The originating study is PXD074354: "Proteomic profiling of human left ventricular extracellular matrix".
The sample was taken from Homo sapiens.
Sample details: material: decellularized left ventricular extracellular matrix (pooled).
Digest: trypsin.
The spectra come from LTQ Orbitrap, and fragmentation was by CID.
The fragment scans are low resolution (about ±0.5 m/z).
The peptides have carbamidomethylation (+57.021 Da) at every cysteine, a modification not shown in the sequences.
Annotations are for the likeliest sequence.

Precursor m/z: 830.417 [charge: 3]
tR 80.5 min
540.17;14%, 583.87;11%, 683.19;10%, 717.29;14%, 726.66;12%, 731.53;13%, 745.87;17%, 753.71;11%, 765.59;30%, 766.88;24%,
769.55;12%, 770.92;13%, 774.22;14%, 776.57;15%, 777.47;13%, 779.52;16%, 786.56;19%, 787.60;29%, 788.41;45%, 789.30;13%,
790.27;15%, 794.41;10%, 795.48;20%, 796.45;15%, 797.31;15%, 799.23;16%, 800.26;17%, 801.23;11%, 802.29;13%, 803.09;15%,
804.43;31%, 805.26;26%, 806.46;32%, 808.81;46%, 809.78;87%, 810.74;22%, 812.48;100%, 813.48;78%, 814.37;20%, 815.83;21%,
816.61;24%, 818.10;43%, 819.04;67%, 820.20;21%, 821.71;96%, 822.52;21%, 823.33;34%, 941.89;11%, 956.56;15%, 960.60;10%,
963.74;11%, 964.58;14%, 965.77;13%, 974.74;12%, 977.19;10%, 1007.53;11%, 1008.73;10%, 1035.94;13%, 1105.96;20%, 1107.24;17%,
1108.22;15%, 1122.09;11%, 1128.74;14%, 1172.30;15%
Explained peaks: no ion series assigned
Putative peptide: no peptide assigned
Precursor neutral mass: 2488.229 Da